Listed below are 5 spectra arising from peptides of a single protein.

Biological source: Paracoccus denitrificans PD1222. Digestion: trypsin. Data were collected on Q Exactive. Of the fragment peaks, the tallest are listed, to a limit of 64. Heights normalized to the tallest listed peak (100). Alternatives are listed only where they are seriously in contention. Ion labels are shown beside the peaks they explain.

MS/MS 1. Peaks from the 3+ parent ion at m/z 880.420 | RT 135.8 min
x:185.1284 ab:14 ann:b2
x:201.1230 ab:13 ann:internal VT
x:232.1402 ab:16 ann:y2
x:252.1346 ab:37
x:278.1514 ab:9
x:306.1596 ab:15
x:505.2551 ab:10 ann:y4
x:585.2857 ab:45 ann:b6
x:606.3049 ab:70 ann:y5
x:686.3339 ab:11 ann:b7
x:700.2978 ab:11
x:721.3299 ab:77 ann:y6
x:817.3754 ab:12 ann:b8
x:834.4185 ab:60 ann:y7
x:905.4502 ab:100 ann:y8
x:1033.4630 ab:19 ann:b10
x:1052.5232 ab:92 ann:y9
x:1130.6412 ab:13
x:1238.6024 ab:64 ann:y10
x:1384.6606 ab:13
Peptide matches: {"ALEDGVTMTDPATVWFALDTC(cam)IGR": "99%"}

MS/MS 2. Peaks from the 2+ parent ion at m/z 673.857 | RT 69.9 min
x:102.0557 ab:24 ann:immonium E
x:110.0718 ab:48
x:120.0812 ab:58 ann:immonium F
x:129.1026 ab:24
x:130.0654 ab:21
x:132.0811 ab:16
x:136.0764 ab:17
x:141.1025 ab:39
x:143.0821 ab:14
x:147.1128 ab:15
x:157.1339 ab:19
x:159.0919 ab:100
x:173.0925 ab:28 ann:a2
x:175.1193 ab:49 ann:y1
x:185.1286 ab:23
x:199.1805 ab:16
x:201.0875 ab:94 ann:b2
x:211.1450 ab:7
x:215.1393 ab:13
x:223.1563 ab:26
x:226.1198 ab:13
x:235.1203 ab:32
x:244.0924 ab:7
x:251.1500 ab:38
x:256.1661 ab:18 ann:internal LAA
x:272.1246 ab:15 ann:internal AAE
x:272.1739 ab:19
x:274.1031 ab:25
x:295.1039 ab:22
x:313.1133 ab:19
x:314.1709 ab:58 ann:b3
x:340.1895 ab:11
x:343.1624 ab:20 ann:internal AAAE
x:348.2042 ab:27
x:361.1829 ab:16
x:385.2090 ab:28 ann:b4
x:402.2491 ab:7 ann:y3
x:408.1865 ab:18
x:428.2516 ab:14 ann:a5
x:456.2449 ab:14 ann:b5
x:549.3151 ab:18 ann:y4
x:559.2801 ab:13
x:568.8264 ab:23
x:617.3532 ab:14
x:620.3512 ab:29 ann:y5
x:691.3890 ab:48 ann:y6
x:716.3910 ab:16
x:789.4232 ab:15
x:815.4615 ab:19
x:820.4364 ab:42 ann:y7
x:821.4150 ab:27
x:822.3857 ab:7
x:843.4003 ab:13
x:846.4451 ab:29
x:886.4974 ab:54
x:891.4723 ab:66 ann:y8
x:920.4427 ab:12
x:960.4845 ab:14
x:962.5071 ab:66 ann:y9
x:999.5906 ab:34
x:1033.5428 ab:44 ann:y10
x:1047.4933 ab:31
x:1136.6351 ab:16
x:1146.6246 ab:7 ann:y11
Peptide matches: {"AELAAAEAAFQVR": "99%"}

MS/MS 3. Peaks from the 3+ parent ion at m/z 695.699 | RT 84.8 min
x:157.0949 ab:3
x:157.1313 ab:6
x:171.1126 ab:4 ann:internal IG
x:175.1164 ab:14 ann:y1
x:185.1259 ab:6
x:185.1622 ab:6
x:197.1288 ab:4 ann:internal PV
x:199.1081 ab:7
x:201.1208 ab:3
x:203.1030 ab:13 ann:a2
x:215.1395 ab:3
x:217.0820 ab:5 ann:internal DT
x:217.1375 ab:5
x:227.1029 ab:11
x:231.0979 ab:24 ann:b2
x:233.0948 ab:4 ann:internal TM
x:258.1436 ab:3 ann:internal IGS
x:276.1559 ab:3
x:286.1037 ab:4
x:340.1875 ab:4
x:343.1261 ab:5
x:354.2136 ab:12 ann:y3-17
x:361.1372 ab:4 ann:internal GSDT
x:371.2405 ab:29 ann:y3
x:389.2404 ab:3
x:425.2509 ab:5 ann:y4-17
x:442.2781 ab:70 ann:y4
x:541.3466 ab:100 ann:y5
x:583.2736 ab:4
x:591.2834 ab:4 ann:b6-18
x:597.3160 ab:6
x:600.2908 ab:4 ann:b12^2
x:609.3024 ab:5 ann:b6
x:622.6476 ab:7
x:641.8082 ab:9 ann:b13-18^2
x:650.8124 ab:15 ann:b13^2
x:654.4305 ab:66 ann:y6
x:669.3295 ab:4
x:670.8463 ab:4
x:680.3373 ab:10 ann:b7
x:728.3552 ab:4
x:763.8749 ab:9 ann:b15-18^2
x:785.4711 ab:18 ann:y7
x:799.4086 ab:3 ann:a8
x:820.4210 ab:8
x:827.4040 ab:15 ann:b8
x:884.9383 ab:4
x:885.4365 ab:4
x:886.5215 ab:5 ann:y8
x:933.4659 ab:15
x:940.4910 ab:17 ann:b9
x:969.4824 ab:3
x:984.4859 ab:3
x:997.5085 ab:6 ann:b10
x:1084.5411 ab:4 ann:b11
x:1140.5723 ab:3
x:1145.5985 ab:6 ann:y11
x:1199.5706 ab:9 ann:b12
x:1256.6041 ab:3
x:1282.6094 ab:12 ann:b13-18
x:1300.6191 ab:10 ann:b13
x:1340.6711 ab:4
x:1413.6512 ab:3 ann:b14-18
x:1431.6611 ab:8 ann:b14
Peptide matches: {"TEIGAHAFIGSDTMLVAPVR": "99%"}

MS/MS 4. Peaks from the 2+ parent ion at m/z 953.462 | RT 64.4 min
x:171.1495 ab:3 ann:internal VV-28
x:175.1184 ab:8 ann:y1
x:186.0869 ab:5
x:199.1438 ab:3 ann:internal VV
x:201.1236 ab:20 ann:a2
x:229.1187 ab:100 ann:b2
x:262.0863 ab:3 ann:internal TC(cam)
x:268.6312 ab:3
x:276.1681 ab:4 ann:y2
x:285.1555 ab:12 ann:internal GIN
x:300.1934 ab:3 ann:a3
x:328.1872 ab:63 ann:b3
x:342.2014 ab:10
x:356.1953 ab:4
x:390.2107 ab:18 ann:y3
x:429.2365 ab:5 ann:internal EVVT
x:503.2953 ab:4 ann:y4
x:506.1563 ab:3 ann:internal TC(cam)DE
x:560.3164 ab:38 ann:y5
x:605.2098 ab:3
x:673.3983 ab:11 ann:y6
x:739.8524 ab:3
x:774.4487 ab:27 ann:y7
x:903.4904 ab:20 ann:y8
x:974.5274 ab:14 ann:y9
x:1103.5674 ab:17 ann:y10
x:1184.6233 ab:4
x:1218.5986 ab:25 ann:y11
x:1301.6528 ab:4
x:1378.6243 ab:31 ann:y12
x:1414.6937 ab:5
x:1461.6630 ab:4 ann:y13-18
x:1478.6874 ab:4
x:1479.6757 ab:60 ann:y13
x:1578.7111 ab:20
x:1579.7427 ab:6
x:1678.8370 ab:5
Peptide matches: {"VEVVTC(cam)DEAETLGINTR": "99%"}

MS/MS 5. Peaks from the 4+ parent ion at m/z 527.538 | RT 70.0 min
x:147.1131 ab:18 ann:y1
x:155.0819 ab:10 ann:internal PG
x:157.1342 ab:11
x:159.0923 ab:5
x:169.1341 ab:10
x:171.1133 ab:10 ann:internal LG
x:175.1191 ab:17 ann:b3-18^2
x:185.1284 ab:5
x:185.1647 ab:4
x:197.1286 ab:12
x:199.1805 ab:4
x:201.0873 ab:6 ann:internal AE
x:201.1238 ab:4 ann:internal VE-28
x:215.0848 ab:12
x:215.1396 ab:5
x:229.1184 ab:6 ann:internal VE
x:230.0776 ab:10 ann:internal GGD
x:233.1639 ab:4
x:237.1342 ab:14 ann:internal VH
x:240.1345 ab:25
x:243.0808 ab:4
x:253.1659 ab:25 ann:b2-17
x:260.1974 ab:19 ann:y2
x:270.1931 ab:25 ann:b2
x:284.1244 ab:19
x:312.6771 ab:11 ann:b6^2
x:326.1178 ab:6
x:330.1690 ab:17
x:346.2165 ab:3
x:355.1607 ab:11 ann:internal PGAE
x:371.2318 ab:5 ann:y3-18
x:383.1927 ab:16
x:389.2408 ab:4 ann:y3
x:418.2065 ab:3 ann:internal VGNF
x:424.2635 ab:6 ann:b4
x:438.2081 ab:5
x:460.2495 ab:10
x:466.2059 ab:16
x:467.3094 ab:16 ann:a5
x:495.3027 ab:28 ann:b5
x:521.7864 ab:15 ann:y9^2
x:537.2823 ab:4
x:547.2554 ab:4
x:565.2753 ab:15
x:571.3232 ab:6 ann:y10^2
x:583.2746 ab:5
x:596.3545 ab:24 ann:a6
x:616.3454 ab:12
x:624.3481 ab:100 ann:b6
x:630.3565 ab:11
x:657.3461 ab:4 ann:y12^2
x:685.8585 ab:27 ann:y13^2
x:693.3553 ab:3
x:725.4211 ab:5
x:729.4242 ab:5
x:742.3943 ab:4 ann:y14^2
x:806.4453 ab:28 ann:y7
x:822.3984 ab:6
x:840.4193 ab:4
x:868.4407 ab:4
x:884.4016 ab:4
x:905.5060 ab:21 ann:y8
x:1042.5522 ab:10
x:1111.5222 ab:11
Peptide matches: {"LRPGAELGGDVHVGNFVEIK": "99%"}

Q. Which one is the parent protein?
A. Bifunctional protein GlmU (glmU, A1AZN6).

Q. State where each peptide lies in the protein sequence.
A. VEVVTCDEAETLGINTR (213-229), AELAAAEAAFQVR (230-242), ALEDGVTMTDPATVWFALDTCIGR (247-270), LRPGAELGGDVHVGNFVEIK (315-334), TEIGAHAFIGSDTMLVAPVR (378-397).

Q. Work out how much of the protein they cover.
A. Coverage by residue: 94 of 446 (21%).